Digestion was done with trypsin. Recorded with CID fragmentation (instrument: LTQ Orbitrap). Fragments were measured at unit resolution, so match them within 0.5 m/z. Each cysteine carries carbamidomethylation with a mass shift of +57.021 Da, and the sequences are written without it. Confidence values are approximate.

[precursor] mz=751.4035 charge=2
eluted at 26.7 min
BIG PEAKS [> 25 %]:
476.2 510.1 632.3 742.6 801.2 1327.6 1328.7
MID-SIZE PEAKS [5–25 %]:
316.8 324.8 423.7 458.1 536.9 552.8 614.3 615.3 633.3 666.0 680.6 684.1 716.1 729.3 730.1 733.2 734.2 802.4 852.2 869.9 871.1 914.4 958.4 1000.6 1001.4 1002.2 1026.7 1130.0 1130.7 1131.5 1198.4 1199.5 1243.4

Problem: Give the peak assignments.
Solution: 632.3 y5; 510.1 y9^2; 1327.6 b13; 742.6 parent-H2O^2; 476.2 y4; 1328.7 b13 M+1; 615.3 y5-NH3; 633.3 y5 M+1; 458.1 y4-H2O; 1001.4 y9-NH3; 614.3 y5-H2O; 729.3 y6-H2O; 1198.4 b12; 914.4 y8-NH3; 680.6 y12^2; 1199.5 b12 M+1; 716.1 y13^2; 1000.6 y9-H2O

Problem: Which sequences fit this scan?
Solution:
#1 AAVLESIADRTAER: 0.99

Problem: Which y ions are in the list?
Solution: y4, y5, y9, y12 and y13.

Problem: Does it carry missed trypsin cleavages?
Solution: Cleavage did not occur after R10; the total is 1.